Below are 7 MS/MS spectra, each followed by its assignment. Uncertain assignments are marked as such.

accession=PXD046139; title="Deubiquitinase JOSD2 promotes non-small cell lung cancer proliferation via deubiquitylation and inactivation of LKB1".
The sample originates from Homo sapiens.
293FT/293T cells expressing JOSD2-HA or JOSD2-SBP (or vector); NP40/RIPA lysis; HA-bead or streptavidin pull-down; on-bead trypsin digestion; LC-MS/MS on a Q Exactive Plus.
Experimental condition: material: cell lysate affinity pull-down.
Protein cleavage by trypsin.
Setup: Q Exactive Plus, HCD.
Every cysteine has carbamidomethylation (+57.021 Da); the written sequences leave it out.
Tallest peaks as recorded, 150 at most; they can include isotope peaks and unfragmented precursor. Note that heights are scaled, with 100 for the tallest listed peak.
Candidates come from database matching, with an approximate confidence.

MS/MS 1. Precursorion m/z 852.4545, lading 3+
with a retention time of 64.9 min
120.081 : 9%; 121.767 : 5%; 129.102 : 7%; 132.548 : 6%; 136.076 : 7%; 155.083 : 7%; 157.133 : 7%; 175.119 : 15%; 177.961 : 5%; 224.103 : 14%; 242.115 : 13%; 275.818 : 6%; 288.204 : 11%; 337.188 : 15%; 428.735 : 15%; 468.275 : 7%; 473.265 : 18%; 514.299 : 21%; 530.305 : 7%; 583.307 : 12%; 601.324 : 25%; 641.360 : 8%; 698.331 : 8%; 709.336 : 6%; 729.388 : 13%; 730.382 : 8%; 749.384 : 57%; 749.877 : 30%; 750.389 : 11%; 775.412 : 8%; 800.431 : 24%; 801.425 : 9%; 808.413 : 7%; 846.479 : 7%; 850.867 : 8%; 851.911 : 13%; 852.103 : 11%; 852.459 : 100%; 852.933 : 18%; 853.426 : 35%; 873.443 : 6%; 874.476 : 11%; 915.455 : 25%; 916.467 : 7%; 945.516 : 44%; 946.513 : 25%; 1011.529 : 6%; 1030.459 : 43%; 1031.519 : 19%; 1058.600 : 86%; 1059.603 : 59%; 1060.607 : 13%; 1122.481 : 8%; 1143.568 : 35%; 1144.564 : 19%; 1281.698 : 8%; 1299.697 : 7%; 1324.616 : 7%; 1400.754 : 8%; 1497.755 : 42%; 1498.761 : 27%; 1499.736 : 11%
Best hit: GRPYTLSVALPGSILDN[Deamidated]AQSPELR [confident]
Peak assignments:
175.119: y1
288.204: y2
514.299: y4
601.324: y5
729.388: y6
800.431: y7
915.455: y8
1143.568: y10
1497.755: y14
749.384: y14²⁺
775.412: b7
874.476: b8
945.516: b9
473.265: b9²⁺
1058.600: b10
1299.697: b13
428.735: b8-H2O²⁺
1281.698: b13-H2O
641.360: b13-H2O²⁺
846.479: a8
852.459: parent³⁺
155.083: internal PG
224.103: internal PGS-H2O
242.115: internal PGS
583.307: internal PGSILD
136.076: imm. Y
946.513: b9+i
1059.603: b10+i
1060.607: b10+2i
1144.564: y10+i
1498.761: y14+i

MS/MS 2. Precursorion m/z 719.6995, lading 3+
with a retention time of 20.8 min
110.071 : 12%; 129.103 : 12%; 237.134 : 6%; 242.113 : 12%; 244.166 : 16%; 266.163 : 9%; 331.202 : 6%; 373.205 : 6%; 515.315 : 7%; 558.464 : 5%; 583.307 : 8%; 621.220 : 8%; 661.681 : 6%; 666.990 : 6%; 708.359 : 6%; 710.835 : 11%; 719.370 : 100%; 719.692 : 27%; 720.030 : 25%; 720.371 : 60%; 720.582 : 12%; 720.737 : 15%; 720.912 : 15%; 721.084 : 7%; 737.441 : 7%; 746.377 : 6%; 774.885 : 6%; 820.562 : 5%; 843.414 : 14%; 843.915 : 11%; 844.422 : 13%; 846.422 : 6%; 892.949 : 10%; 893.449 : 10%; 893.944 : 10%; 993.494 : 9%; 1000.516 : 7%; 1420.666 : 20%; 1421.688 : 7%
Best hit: ASTLVHKPQSDFTN[Deamidated]DALSPK [fairly confident]
Peak assignments:
244.166: y2
331.202: y3
515.315: y5
846.422: y8
993.494: y9
1420.666: y13
710.835: y13²⁺
774.885: y14²⁺
843.414: y15²⁺
892.949: y16²⁺
373.205: b4
737.441: b7
129.103: y1-H2O
242.113: b3-H2O
237.134: internal VH
266.163: internal HK
110.071: imm. H
843.915: y15²⁺+i
844.422: y15²⁺+2i
893.449: y16²⁺+i
893.944: y16²⁺+2i

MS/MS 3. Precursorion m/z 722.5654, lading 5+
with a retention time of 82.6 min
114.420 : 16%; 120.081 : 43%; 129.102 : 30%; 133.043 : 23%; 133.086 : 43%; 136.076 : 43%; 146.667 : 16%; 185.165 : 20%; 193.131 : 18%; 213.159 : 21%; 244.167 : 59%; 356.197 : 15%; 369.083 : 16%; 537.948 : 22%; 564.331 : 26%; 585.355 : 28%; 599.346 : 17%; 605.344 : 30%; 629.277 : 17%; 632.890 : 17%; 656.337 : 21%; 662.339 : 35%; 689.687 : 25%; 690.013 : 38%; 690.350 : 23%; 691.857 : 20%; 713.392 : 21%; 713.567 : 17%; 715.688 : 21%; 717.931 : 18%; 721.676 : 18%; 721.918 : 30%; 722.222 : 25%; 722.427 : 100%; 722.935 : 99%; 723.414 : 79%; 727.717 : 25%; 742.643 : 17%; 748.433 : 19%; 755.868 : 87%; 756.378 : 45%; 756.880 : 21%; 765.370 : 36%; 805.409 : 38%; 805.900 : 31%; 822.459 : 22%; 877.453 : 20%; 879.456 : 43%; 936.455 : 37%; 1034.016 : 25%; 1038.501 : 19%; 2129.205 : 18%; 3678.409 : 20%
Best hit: RQPDKGEHSYLAQVFN[Deamidated]LTLLCMEEYVIEPK [tentative]; alternatively RQPDKGEHSYLAQVFNLTLLCMEEYVIEPK with an M+1 precursor [tentative]
Either deamidation, or the instrument picked a heavier isotope.
Peak assignments (best match):
244.167: y2
585.355: y5
748.433: y6
877.453: y7
656.337: b11²⁺
691.857: b12²⁺
755.868: b13²⁺
805.409: b14²⁺
936.455: b16²⁺
662.339: b17³⁺
129.102: y1-H2O
120.081: imm. F
133.043: imm. C(cam)
136.076: imm. Y

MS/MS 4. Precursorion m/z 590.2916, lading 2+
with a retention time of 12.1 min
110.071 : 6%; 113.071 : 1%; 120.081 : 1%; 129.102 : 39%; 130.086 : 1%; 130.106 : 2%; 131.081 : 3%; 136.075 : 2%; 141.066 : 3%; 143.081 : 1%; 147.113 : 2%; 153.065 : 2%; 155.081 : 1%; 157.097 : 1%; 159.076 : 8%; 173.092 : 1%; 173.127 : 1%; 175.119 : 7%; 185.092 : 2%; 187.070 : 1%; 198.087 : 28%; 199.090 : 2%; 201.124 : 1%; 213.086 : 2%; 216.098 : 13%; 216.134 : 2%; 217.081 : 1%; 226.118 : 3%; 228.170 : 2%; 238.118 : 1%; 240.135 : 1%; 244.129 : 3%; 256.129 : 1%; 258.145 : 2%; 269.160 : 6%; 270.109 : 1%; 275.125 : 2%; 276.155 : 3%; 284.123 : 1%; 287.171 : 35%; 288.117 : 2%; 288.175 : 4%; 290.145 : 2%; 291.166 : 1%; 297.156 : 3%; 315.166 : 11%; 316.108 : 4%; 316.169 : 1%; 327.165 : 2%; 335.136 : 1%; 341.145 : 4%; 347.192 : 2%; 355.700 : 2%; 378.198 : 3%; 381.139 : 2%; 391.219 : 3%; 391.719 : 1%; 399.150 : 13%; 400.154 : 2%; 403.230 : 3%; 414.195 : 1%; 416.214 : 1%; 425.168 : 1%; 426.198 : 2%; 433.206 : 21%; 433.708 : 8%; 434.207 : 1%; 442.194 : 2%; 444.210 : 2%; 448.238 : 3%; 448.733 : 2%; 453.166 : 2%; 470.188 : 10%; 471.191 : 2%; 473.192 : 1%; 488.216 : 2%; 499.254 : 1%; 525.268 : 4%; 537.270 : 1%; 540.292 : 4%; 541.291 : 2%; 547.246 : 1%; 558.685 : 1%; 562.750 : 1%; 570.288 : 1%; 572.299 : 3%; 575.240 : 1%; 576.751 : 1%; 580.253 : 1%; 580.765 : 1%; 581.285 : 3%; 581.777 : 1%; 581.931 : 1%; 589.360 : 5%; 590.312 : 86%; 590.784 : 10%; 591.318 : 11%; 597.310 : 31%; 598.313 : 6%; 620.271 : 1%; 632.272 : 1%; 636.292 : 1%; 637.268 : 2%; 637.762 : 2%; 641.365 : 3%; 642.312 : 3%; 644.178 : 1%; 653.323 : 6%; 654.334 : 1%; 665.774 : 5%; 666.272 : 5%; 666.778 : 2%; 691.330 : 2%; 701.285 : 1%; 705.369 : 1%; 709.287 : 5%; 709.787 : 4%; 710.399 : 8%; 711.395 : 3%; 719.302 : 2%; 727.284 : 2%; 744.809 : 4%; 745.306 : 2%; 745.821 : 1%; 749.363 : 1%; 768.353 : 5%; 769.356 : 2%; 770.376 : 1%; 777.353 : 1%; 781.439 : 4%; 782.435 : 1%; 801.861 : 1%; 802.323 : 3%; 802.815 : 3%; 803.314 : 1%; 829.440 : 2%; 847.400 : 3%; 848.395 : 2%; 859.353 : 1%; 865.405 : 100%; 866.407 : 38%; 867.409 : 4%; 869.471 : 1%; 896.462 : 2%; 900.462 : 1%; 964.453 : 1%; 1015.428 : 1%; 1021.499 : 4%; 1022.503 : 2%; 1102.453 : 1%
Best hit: [Glu->pyro-Glu]-EATDAIGHLDR [leaning]
Peak assignments:
175.119: y1
290.145: y2
403.230: y3
540.292: y4
597.310: y5
710.399: y6
355.700: y6²⁺
781.439: y7
391.219: y7²⁺
896.462: y8
448.733: y8²⁺
499.254: y9²⁺
284.123: b3
399.150: b4
470.188: b5
777.353: b8
347.192: y6-NH3²⁺
381.139: b4-H2O
155.081: a2
256.129: a3
442.194: a5
749.363: a8
581.285: parent-H2O²⁺
581.777: parent-NH3²⁺
270.109: internal ATD-H2O
288.117: internal ATD
110.071: imm. H
391.719: y7²⁺+i
400.154: b4+i
471.191: b5+i
541.291: y4+i
598.313: y5+i

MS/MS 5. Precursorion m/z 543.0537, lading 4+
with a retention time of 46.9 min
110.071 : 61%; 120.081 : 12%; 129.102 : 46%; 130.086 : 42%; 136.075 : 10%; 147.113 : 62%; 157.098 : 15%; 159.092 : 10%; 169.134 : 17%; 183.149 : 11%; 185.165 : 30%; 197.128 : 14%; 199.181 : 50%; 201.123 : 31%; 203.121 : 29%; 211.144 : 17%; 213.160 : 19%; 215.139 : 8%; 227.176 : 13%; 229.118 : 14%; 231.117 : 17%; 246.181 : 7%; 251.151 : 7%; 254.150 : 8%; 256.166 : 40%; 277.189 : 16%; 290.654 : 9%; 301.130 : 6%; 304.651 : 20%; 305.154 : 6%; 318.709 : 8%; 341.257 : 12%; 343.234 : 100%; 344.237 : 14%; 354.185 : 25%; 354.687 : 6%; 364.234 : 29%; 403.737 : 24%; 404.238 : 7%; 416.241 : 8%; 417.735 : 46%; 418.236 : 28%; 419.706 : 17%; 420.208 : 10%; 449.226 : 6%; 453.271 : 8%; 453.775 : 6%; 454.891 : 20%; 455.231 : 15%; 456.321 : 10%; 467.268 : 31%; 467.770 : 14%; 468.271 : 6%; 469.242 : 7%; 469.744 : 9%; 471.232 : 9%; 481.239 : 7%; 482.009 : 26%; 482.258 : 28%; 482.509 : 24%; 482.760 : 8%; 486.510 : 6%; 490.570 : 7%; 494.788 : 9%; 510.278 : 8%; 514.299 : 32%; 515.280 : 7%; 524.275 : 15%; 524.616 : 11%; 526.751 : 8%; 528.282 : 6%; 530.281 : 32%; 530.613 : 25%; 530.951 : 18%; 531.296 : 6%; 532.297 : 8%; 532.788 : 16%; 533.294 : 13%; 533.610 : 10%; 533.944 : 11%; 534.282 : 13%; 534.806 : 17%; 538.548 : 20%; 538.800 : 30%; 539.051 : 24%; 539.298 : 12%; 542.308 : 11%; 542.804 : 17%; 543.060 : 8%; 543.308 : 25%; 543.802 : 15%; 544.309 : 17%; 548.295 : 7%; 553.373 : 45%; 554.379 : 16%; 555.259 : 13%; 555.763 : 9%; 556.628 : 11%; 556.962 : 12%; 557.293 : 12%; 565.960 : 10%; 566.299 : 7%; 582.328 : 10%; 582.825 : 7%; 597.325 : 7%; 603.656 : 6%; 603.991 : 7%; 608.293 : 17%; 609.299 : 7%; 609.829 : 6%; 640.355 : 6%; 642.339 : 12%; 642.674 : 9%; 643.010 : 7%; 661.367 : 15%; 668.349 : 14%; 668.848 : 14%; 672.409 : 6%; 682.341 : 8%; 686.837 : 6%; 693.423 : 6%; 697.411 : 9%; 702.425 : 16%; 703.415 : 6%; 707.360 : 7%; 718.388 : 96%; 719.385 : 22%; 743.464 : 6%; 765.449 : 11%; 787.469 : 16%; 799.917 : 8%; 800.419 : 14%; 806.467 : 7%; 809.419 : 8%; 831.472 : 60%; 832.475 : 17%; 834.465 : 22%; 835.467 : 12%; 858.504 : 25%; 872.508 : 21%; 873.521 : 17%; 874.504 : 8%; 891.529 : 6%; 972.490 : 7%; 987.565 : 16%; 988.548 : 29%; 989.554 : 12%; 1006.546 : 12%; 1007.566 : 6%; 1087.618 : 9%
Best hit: LLHYLGHVMVN[Ammonia-loss]GPTTPIPVK [leaning]
Peak assignments:
147.113: y1
246.181: y2
343.234: y3
456.321: y4
553.373: y5
277.189: y5²⁺
1006.546: y10
486.510: y18⁴⁺
227.176: b2
364.234: b3
697.411: b6
834.465: b7
417.735: b7²⁺
467.268: b8²⁺
532.788: b9²⁺
582.328: b10²⁺
129.102: y1-H2O
130.086: y1-NH3
318.709: y6-H2O²⁺
891.529: y9-H2O
988.548: y10-H2O
1087.618: y11-H2O
609.829: y12-H2O²⁺
799.917: b15-H2O²⁺
199.181: a2
806.467: a7
538.548: parent-H2O⁴⁺
538.800: parent-NH3⁴⁺
471.232: internal HYLG
110.071: imm. H
136.075: imm. Y
344.237: y3+i
418.236: b7²⁺+i
467.770: b8²⁺+i
468.271: b8²⁺+2i
533.294: b9²⁺+i
539.051: parent-NH3⁴⁺+i
539.298: parent-NH3⁴⁺+2i
554.379: y5+i
582.825: b10²⁺+i
800.419: b15-H2O²⁺+i
835.467: b7+i
989.554: y10-H2O+i

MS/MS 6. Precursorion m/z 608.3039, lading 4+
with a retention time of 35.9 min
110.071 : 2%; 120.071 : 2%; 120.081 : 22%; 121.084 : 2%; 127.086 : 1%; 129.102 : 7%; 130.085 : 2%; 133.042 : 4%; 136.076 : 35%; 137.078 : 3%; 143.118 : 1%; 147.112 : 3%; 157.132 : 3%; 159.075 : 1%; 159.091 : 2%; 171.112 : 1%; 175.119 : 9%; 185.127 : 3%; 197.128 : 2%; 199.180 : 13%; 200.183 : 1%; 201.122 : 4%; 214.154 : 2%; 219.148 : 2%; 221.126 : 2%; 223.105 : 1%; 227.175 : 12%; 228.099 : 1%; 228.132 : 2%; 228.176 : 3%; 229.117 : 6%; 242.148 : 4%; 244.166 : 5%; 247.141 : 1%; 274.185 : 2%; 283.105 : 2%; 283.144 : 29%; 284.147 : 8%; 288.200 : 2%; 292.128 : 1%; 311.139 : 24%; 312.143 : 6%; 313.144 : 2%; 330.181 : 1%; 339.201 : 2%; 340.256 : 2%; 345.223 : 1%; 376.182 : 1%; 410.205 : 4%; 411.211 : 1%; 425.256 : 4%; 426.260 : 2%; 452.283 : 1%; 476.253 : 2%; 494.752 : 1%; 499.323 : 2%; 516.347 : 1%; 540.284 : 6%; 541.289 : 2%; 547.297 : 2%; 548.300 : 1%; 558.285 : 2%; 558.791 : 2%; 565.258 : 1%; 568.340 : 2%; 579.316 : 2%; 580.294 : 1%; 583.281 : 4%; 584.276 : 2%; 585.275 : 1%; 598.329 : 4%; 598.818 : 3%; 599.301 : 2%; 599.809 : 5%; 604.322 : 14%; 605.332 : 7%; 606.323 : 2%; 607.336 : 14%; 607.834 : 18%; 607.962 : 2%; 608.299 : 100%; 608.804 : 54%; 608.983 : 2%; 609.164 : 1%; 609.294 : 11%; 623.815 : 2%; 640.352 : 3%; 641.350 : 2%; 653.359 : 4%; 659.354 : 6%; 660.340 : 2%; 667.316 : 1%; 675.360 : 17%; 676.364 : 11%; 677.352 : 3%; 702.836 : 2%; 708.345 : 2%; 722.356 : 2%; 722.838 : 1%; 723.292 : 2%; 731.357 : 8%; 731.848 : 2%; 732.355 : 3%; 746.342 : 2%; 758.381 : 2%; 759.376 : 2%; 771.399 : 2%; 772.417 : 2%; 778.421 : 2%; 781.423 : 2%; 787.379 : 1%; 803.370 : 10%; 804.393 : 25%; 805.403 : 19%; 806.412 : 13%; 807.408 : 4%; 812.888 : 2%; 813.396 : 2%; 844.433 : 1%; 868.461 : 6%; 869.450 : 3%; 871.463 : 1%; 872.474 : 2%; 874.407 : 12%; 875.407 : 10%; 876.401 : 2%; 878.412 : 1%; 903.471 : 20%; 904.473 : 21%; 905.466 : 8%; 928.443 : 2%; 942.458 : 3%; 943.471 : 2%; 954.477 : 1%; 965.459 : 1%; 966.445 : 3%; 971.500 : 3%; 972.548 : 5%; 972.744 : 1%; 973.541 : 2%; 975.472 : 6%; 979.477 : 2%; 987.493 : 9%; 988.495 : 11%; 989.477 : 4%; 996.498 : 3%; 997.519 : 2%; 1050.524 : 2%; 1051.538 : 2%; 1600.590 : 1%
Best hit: KLSVACFYGGTSYQSQIN[Deamidated]HIR [confident]
Peak assignments:
175.119: y1
288.200: y2
425.256: y3
540.284: y4
653.359: y5
781.423: y6
868.461: y7
580.294: y9²⁺
623.815: y10²⁺
702.836: y12²⁺
731.357: y13²⁺
812.888: y14²⁺
966.445: y16²⁺
499.323: b5
659.354: b6
330.181: b6²⁺
979.477: y8-NH3
722.356: y13-H2O²⁺
722.838: y13-NH3²⁺
584.276: b11-NH3²⁺
608.299: parent⁴⁺
110.071: imm. H
120.081: imm. F
133.042: imm. C(cam)
136.076: imm. Y
121.084: imm. F+i
137.078: imm. Y+i
426.260: y3+i
541.289: y4+i
813.396: y14²⁺+i

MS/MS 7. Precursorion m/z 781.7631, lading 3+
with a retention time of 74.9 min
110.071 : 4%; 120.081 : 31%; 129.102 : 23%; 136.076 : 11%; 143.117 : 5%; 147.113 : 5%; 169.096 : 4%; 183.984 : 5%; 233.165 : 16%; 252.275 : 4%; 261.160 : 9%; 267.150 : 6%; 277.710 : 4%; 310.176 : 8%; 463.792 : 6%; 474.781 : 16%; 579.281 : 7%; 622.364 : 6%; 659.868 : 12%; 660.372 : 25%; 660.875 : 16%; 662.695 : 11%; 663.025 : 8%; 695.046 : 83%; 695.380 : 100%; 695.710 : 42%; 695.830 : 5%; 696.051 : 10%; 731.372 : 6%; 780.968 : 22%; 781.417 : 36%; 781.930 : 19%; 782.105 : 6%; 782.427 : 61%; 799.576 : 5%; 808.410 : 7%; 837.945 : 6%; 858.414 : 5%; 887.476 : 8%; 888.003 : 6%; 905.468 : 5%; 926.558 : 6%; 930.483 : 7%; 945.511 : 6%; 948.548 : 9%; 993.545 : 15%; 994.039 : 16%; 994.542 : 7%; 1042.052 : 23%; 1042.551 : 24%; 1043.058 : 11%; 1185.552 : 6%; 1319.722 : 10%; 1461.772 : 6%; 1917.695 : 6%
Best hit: LFPPWIKPADTEPPPLLVYK + a sodium ion in place of a proton (+21.982 Da) (site open) [tentative]
Peak assignments:
147.113: y1
310.176: y2
926.558: y8
463.792: y8²⁺
1461.772: y13
731.372: y13²⁺
993.545: y17²⁺
662.695: y17³⁺
1042.052: y18²⁺
695.046: y18³⁺
261.160: b2
129.102: y1-H2O
233.165: a2
120.081: imm. F
136.076: imm. Y
663.025: y17³⁺+i
695.380: y18³⁺+i
695.710: y18³⁺+2i
994.039: y17²⁺+i
994.542: y17²⁺+2i
1042.551: y18²⁺+i
1043.058: y18²⁺+2i